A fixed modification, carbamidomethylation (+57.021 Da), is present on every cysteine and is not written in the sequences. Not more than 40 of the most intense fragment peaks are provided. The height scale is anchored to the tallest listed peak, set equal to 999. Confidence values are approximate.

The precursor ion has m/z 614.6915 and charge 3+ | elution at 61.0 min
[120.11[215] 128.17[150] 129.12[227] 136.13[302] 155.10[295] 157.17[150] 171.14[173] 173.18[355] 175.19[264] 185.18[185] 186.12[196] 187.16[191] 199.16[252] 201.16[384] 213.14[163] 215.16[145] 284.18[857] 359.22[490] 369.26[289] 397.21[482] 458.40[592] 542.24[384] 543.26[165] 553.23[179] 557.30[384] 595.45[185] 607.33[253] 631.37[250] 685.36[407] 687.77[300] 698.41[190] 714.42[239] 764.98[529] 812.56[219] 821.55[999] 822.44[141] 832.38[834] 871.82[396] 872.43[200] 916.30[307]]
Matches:
#1 VTLTLRPAPANTGVIYR	probable
Modifications: none; Formula: C83H140N24O23; Calculated monoisotopic mass: 1841.0523 Da; Explained intensity: 38%; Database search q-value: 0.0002; Precursor neutral mass: 1841.053 Da; Order taken from the database: L5-T12, G13-Y16
Peak assignments: 175.19 y1, 607.33 y5, 714.42 y13 2+, 764.98 y14 2+, 821.55 y15 2+, 871.82 y16 2+, 201.16 b2, 157.17 y1-H2O, 812.56 y15-H2O 2+, 397.21 b4-H2O, 173.18 a2, 687.77 b14-H2O 2+ or b14-NH3 2+, 136.13 immonium Y

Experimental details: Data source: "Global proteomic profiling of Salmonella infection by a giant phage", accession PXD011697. The specimen is from Salmonella phage SPN3US. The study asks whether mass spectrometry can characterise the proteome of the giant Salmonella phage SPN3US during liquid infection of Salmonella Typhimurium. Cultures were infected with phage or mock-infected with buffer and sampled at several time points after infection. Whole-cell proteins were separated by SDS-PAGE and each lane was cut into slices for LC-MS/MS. The sample was digested using trypsin. Acquired on Orbitrap Fusion Lumos. Fragments were measured at unit resolution, so match them within 0.5 m/z.